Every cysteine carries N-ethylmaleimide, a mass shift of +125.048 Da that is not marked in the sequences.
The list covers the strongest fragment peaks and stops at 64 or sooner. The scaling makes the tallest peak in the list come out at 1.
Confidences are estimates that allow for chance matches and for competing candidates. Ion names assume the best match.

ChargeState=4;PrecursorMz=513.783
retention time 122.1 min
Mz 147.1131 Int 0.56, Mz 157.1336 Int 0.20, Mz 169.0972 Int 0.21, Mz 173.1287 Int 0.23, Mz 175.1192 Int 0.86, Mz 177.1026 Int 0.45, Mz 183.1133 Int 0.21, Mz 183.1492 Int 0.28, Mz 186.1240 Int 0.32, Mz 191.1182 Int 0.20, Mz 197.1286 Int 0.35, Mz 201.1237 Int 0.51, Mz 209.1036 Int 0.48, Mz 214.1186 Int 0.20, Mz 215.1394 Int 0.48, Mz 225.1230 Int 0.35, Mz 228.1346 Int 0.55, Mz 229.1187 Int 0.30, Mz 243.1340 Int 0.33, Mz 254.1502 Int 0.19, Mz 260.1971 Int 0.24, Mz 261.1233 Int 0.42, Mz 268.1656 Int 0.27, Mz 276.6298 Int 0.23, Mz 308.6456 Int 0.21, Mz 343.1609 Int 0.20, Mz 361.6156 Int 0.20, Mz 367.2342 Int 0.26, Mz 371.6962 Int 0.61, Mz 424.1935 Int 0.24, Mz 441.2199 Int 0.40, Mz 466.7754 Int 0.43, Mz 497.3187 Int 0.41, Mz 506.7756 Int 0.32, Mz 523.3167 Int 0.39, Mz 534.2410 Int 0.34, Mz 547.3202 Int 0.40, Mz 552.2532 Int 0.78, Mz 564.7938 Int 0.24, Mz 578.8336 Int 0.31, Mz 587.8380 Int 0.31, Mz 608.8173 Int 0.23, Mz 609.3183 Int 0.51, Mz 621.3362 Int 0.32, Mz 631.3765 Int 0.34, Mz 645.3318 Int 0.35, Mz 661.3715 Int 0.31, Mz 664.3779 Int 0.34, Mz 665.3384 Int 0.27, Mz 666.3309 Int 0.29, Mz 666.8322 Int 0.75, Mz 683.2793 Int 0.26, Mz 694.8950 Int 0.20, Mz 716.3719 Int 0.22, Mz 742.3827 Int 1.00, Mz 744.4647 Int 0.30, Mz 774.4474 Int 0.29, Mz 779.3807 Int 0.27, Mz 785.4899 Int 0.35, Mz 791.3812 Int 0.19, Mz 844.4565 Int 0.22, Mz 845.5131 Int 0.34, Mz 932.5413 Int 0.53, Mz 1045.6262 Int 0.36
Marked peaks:
552.25 → b5
147.11 → y1
932.54 → y8
209.10 → b2
466.78 → y8²⁺
523.32 → y9²⁺
1045.63 → y9
631.38 → y5
534.24 → b5-H2O
845.51 → y7
587.84 → y10²⁺
578.83 → y10-H2O²⁺
744.46 → y6
665.34 → b6
779.38 → b7
260.20 → y2
424.19 → b4
276.63 → b5²⁺
343.16 → NVE internal
Call: AHNTQLNVELSTLNEKIK (99%)
Explained intensity: 30%
Bonds covered: 13 of 17
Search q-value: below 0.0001

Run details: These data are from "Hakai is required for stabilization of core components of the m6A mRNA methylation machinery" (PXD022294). Sample origin: Drosophila melanogaster. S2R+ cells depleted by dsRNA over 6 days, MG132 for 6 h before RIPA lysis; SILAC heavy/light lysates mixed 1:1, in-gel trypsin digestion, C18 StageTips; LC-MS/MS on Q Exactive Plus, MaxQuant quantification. Digestion enzyme: trypsin. The instrument was Q Exactive Plus, and the fragmentation method was HCD.